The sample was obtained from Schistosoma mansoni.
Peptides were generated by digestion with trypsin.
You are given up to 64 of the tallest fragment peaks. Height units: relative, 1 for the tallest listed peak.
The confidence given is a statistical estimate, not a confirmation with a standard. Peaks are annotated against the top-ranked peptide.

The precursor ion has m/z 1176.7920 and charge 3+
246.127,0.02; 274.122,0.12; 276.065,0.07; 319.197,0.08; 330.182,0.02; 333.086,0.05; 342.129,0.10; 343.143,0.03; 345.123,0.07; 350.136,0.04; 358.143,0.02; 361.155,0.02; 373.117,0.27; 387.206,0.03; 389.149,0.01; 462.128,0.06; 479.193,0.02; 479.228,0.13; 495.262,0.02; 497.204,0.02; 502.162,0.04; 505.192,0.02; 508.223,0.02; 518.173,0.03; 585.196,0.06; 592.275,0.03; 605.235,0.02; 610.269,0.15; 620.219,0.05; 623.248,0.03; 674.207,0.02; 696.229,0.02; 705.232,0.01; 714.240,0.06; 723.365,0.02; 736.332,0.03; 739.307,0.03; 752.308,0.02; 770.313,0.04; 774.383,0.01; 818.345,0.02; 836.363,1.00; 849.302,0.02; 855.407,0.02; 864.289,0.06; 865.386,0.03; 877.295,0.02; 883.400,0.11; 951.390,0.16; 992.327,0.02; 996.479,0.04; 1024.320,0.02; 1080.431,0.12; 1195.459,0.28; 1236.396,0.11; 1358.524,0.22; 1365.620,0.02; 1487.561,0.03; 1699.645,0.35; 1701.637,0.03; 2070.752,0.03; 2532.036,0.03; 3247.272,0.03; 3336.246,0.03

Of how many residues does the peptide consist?
Number of residues: 29.

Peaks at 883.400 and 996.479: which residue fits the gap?
The residue mass of leucine or isoleucine (L/I) is 113.084, which matches the gap of 113.079.

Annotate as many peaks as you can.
{"836.363": "y7", "1699.645": "y14", "1195.459": "y10", "373.117": "int(PDC(+57.02))", "1358.524": "y11", "951.390": "y8", "610.269": "y5", "479.228": "y4", "1080.431": "y9", "274.122": "b2", "883.400": "b7", "342.129": "int(EPD)", "319.197": "y3", "276.065": "int(C(+57.02)D)", "585.196": "int(PDC(+57.02)PD)", "462.128": "int(C(+57.02)DGE)", "714.240": "int(PDC(+57.02)PDE)", "620.219": "int(PDEYD)", "333.086": "int(C(+57.02)DG)", "996.479": "b8", "350.136": "int(SFD)", "502.162": "int(EPDC(+57.02))", "387.206": "b3", "1487.561": "y12", "736.332": "b6", "518.173": "int(PEMC(+57.02))", "865.386": "b7-18", "739.307": "y6", "246.127": "a2", "505.192": "int(PDEY)", "358.143": "int(PEM)", "508.223": "int(C(+57.02)LSF)", "361.155": "y6-18^2", "818.345": "y7-18", "855.407": "a7", "497.204": "int(SFDF)", "389.149": "int(IC(+57.02)D)"}

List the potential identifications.
IC(+57.02)LSFDFIC(+57.02)DGEPDC(+57.02)PDEYDEDPEMC(+57.02)TAK 0.99